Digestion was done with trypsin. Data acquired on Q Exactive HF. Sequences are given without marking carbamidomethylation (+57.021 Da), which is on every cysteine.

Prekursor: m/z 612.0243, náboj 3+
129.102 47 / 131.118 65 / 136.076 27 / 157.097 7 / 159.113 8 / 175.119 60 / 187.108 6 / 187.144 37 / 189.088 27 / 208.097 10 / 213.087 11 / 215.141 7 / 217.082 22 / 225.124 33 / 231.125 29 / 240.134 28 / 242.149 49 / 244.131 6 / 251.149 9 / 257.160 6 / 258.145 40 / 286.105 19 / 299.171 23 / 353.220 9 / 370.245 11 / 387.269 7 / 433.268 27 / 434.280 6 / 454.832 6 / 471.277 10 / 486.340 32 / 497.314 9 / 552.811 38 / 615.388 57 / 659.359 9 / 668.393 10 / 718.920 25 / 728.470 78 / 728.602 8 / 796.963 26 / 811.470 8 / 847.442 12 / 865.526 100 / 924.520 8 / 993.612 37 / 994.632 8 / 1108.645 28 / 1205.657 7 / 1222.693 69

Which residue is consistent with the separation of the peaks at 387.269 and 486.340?
That is a gap of 99.071, so it matches valine (V) (residue mass 99.068).

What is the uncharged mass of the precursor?
The expression (m/z − 1.00728) × 3 evaluates to 1833.051 Da.

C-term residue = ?
The residue is arginine (R).

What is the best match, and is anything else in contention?
LQGVTINDKHIEVIVR (99%)

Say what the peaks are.
y1 at 175.12 | y3 at 387.27 | y4 at 486.34 | y5 at 615.39 | y6 at 728.47 | y7 at 865.53 | y7(2+) at 433.27 | y8 at 993.61 | y8(2+) at 497.31 | y9 at 1108.65 | y10 at 1222.69 | y11(2+) at 668.39 | y12(2+) at 718.92 | y14(2+) at 796.96 | b2 at 242.15 | b3 at 299.17 | y2-NH3 at 257.16 | y3-NH3 at 370.25 | y10-NH3 at 1205.66 | b2-NH3 at 225.12 | GV-CO internal at 129.10 | GV internal at 157.10 | TI-CO internal at 187.14 | TI internal at 215.14 | GVT-H2O internal at 240.13 | DK internal at 244.13 | HI internal at 251.15 | GVT internal at 258.15

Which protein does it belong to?
DNA-directed RNA polymerase subunit beta' (rpoC, A0A1I7ND08, Hyphomicrobium facile), residues 1237 to 1252 (other genes whose proteins hold it: 1).